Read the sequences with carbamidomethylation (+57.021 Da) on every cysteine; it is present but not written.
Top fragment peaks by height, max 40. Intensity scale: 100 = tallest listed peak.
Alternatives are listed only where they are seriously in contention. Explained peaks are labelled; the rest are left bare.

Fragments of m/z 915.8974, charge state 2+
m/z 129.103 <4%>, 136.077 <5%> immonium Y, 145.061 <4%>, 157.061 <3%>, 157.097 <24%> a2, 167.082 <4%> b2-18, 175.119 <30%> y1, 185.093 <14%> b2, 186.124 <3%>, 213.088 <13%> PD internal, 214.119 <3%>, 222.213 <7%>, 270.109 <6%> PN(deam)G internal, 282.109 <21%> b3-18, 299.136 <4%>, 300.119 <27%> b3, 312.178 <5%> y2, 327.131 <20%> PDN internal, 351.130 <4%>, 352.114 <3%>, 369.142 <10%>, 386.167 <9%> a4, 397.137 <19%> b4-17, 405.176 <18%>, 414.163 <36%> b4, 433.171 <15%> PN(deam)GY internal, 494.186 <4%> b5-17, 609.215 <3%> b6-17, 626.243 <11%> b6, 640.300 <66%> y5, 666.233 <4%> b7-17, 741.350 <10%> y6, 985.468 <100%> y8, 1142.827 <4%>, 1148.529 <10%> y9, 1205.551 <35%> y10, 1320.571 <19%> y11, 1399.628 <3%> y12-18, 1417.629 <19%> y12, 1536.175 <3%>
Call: SPDNPN(deam)GYPFTPACHR (prob. 99%)
Modifications: deamidation on N6
Elemental formula: C79H111N23O26S
Precursor mass error: +0.6 ppm
Explained intensity: 89%
Protein match: Secretory phospholipase A2 (SMACR_09519, A0A8S8ZV95)
Location: 71-86
Order taken from the database: S1-P2, P9-F10, P12-C14

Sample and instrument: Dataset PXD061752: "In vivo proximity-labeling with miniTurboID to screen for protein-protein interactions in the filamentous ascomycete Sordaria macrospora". The sample under study is from Sordaria macrospora. Peptides were produced with trypsin as the protease. Which instrument? Q Exactive HF. The peak lists were processed by MaxQuant, which moves fragments of known charge to their 1+ m/z.